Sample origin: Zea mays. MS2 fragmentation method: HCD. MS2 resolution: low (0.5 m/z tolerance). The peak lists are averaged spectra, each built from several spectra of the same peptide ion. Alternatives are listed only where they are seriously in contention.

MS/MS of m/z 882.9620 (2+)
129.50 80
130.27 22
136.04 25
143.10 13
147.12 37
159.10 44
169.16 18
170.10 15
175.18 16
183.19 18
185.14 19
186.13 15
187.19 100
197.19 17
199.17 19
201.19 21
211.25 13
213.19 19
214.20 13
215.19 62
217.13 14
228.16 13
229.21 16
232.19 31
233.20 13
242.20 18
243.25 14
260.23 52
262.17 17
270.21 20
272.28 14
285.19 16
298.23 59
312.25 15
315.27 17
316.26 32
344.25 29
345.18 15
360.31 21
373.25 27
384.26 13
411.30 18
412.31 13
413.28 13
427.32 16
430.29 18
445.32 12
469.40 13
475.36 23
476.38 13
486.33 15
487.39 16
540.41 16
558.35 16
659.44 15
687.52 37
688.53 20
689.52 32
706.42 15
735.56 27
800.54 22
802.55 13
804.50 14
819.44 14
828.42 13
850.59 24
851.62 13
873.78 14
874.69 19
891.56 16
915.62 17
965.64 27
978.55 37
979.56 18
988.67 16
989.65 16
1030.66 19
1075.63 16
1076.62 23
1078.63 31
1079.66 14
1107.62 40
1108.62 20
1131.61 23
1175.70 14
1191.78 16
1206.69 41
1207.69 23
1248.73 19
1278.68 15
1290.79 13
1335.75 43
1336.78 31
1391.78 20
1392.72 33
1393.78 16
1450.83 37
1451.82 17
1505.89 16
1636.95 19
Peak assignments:
298.23 b2-NH3+
260.23 y2+
159.10 immonium W
1335.75 y12+
147.12 y1+
1450.83 y13+
687.52 b6+
1392.72 b12+
1078.63 y9+
1336.78 y12+ isotope
965.64 y8+
735.56 y6+
373.25 y3+
850.59 y7+
1131.61 b10+
800.54 b7+
688.53 b6+ isotope
1030.66 b9+
1248.73 y11+
1636.95 y14+
430.29 b3+
242.20 y2-H2O+
915.62 b8+
1451.82 y13+ isotope
315.27 b2+
487.39 y4+
1191.78 y10+
1393.78 b12+ isotope
1505.89 b13+
659.44 a6+
1278.68 b11+
1079.66 y9+ isotope
851.62 y7+ isotope
413.28 b3-NH3+
469.40 y4-H2O+
Sequences that fit:
1. KWDSGLLDDTFNLLK (0.99)
Molecular formula: C81H125N19O25 | Monoisotopic mass: 1763.9094 Da | Cleavages seen: 14 of 14 | Order not fixed by the main ion series: none